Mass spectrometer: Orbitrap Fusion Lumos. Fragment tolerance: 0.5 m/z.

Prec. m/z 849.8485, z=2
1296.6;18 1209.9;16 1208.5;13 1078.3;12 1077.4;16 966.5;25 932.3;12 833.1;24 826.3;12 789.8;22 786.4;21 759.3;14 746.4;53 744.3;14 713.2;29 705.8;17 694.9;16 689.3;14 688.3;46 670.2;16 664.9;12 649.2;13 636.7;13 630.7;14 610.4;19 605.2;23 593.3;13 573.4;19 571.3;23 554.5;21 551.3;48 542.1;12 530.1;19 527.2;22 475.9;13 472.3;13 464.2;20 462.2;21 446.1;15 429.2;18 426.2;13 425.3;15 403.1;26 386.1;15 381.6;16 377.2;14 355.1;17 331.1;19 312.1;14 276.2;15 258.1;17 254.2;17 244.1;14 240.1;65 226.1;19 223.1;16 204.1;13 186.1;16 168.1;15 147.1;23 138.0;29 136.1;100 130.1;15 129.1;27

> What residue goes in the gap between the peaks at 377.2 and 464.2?
With a residue mass of 87.0, serine (S) matches the gap of 87.0.

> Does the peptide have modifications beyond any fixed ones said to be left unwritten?
Yes. The peptide carries the following: cyclisation to pyroglutamate on the N-terminus.

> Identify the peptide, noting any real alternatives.
(pyro)-QQYSDQDYHSSTEK (confidence 99%)

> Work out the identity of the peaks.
{"129.1": "y1-H2O+", "136.1": "imm. Y", "147.1": "y1+", "223.1": "b2-NH3+", "240.1": "b2+", "276.2": "y2+", "377.2": "y3+", "386.1": "b3-NH3+", "403.1": "b3+", "462.2": "a4+", "464.2": "y4+", "472.3": "b4-H2O+", "551.3": "y5+", "605.2": "b5+", "688.3": "y6+", "689.3": "y6+ isotope", "966.5": "y8+", "1296.6": "y11+"}

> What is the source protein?
Tight junction protein 2 (Tjp2, Q9Z0U1), residues 401 to 414.

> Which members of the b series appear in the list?
b2, b3 and b5.

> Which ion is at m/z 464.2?
At m/z 464.2: y4+, corresponding to the last 4 residues (STEK), charge 1+.

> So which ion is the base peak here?
m/z: 136.1 | Ion: imm. Y | Description: the immonium ion of tyrosine